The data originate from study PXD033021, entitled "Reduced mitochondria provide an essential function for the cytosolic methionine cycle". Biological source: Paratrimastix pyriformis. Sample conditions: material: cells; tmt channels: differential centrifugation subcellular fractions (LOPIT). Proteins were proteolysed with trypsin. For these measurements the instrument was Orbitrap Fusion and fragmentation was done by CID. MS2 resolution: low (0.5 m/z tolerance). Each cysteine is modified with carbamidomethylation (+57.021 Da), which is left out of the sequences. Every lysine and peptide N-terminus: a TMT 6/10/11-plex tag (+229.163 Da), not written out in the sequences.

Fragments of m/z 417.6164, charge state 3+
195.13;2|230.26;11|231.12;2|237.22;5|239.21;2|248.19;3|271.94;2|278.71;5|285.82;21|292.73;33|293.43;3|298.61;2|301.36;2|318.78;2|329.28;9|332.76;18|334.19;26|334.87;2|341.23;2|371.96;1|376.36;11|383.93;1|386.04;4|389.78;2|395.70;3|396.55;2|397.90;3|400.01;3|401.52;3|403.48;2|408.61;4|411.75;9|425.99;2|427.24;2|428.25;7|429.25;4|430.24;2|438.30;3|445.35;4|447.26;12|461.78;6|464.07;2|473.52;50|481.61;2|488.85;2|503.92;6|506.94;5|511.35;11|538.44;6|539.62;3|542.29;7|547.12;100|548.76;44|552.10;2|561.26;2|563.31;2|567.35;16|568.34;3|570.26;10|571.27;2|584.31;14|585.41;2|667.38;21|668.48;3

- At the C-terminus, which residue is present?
  K = lysine.

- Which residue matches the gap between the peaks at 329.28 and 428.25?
  The match is valine (V): gap 98.97, residue mass 99.07.

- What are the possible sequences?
  VVRPPPK 99%

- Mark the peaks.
  376.36	y1
473.52	y2
570.26	y3
285.82	y3 2+
667.38	y4
334.19	y4 2+
461.78	y6 2+
329.28	b1
428.25	b2
584.31	b3
292.73	b3 2+
389.78	b5 2+
438.30	b6 2+
567.35	b3-NH3
411.75	prec-H2O 3+
568.34	b3-NH3 M+1
571.27	y3 M+1
585.41	b3 M+1
668.48	y4 M+1

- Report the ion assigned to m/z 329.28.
  m/z: 329.28 | Ion: b1 | Description: the first residue (V), charge 1+

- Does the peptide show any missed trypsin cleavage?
  No site was missed.

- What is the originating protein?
  peptidylprolyl isomerase (PAPYR_3226, A0ABQ8UN35), residues 25 to 31.